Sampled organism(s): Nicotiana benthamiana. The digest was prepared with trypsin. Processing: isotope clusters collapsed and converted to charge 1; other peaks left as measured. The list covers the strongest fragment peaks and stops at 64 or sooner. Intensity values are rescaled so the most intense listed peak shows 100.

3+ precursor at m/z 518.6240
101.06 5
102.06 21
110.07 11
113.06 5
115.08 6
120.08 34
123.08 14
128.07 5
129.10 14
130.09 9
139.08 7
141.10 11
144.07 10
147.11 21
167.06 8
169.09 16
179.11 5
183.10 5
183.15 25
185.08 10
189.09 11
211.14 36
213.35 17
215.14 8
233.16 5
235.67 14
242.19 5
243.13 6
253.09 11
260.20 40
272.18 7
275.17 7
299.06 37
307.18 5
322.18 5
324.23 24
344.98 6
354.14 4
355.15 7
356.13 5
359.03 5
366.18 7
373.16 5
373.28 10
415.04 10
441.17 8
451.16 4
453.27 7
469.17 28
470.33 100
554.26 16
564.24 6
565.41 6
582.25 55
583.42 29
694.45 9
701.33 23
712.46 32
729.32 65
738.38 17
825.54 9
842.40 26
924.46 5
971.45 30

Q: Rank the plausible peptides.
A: DTDHLFLELPLLK
Match probability: 0.99
Not ruled out: none

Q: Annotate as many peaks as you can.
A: 102.06: imm. E; 110.07: imm. H; 120.08: imm. F; 129.10: y1-H2O; 130.09: y1-NH3; 147.11: y1; 183.15: internal-LP-CO; 189.09: a2; 211.14: internal-LP; 215.14: internal-LE-CO; 235.67: y4(2+); 242.19: y2-H2O; 243.13: internal-LE; 253.09: internal-DH; 260.20: y2; 324.23: internal-LPL; 354.14: internal-TDH; 366.18: internal-DHL; 373.28: y3; 441.17: a4; 451.16: b4-H2O; 453.27: internal-LELP; 469.17: b4; 470.33: y4; 554.26: a5; 564.24: b5-H2O; 582.25: b5; 583.42: y5; 694.45: y6-H2O; 701.33: a6; 712.46: y6; 729.32: b6; 825.54: y7; 842.40: b7; 971.45: b8